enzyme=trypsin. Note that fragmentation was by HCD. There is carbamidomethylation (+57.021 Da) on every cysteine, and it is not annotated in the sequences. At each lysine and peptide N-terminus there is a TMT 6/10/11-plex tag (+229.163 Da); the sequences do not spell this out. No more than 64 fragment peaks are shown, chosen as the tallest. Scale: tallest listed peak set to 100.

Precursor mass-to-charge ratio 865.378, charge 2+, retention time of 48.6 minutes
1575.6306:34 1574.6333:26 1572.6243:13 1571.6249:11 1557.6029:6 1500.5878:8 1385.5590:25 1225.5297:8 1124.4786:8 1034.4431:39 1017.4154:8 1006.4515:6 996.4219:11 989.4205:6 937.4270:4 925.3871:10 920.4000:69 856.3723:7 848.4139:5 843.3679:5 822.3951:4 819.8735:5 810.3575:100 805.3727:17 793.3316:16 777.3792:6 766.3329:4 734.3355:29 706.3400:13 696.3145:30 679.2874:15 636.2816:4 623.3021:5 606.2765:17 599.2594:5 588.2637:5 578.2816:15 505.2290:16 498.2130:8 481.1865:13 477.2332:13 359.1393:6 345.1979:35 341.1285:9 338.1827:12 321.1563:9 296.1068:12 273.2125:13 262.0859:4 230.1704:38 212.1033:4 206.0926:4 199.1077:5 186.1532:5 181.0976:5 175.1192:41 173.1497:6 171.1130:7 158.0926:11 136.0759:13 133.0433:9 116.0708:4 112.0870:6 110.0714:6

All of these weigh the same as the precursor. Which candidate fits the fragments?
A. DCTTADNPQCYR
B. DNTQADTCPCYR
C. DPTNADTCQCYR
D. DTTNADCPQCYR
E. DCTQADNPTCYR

Answer: E, DCTQADNPTCYR. b and y ions matched to peaks: 9 for A, 5 for B, 5 for C, 5 for D and 18 for E.

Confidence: secure
Fragment ions: imm(R-NH3) = 112.0870 | imm(C(cam)) = 133.0433 | imm(Y) = 136.0759 | y1-NH3+ = 158.0926 | internal PT-CO = 171.1130 | y1+ = 175.1192 | internal PT-H2O = 181.0976 | internal PT = 199.1077 | internal NP = 212.1033 | intact tag = 230.1704 | internal CT = 262.0859 | y2-NH3+ = 321.1563 | y2+ = 338.1827 | internal PTC-H2O = 341.1285 | b1+ = 345.1979 | internal PTC = 359.1393 | a2+ = 477.2332 | y3-NH3+ = 481.1865 | y3+ = 498.2130 | b2+ = 505.2290 | a3+ = 578.2816 | b3-H2O+ = 588.2637 | y4+ = 599.2594 | b3+ = 606.2765 | y5-NH3+ = 679.2874 | y5+ = 696.3145 | a4+ = 706.3400 | b4+ = 734.3355 | a5+ = 777.3792 | y6-NH3+ = 793.3316 | b5+ = 805.3727 | y6+ = 810.3575 | p-H2O++ = 856.3723 | b6+ = 920.4000 | y7+ = 925.3871 | y8+ = 996.4219 | a7+ = 1006.4515 | b7-NH3+ = 1017.4154 | b7+ = 1034.4431 | y9+ = 1124.4786 | y10+ = 1225.5297 | y11+ = 1385.5590